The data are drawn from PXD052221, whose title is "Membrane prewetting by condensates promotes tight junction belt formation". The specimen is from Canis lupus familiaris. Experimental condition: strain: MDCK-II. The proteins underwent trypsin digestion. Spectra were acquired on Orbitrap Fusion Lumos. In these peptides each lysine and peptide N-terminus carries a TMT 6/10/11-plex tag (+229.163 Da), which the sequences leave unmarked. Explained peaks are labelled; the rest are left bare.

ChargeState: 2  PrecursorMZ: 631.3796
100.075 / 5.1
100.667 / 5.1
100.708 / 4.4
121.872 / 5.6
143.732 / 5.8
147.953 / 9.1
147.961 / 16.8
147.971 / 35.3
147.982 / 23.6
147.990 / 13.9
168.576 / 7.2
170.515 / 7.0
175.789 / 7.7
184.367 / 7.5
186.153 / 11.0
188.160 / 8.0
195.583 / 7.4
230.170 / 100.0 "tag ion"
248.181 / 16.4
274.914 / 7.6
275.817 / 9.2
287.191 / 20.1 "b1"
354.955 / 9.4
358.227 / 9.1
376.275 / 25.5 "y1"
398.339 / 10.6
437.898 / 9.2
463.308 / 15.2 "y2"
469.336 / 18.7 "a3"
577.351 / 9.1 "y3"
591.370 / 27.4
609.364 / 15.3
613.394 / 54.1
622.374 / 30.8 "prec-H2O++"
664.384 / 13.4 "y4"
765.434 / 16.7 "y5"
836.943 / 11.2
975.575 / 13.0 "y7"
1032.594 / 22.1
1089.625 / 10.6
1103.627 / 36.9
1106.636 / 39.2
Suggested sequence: GPITSNSK (confidence 0.99)
Elemental formula: C49[13C]8H98N12[15N]2O17
Calculated monoisotopic mass: 1260.7443 Da
Precursor error: +0.2 ppm
Protein match: KIAA1217 (KIAA1217, A0A8P0S9T5)
Location: 631-638
Taxon: Canis lupus
Measured neutral mass: 1260.745 Da
Residues whose order the peaks leave open: P2-I3